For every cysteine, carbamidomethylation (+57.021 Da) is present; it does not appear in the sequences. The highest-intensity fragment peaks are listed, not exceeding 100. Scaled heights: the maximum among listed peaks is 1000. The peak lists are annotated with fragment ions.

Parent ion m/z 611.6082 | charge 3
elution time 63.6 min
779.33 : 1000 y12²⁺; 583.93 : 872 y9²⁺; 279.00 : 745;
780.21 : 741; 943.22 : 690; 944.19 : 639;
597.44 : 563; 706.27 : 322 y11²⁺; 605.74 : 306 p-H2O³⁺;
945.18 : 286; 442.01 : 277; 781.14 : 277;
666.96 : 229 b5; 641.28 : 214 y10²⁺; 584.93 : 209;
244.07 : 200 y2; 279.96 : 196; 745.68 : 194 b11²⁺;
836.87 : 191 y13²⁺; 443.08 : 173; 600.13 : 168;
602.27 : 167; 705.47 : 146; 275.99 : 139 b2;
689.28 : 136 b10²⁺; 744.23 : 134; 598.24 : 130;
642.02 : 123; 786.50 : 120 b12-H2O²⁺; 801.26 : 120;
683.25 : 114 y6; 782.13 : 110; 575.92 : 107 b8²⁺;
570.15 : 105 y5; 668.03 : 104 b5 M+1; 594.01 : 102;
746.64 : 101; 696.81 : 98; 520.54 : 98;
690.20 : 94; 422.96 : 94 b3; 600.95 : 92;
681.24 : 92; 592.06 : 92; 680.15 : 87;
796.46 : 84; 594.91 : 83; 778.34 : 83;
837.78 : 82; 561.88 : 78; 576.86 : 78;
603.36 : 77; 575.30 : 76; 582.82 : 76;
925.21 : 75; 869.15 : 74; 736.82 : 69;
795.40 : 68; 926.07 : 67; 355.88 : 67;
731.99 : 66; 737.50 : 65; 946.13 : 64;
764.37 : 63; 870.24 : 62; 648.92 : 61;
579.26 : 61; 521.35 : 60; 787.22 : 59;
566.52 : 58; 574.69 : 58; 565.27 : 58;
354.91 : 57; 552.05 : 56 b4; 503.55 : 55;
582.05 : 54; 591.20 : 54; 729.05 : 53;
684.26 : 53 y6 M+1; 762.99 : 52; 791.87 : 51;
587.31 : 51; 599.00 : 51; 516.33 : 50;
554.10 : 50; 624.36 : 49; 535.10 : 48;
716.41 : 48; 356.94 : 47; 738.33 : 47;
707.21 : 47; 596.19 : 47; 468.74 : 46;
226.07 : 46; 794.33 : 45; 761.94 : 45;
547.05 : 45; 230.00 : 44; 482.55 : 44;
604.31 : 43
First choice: CDFEDCHWLNIVPK
Probability: 0.99
Other candidates: n/a
Modifications: only the fixed ones
Molecular formula: C81H117N21O24S2
Theoretical neutral mass: 1831.8022 Da
Precursor error: +0.3 ppm
Share of listed intensity explained: 32%
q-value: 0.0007

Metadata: The sample was digested using trypsin. Peptide fragmentation: CID. MS2 resolution: low (0.5 m/z tolerance).